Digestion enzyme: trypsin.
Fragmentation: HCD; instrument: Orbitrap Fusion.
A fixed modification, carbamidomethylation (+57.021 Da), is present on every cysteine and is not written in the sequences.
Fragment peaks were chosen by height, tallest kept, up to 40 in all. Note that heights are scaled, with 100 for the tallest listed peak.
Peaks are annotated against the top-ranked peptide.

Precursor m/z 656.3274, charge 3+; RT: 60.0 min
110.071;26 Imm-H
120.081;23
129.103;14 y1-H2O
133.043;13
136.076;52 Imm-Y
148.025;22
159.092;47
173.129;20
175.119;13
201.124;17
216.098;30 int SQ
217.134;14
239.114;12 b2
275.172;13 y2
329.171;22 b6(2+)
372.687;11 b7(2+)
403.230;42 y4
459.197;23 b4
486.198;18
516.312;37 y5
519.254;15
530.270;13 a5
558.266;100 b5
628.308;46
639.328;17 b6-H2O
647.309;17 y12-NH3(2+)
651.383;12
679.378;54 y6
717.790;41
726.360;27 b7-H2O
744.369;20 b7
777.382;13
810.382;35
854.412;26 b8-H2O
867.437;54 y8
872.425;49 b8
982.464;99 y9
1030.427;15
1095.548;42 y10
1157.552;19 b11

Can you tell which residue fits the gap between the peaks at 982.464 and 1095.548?
Gap of 113.084 observed, consistent with residue mass 113.084 for leucine or isoleucine (L/I).

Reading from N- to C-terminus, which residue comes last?
K, lysine.

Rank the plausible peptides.
HTGYVVSQLDGMYLGAQK - 99%

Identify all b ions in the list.
b2, b4, b5, b6, b7, b8 and b11.

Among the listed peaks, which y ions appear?
y2, y4, y5, y6, y8, y9 and y10.

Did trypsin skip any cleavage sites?
The peptide contains none.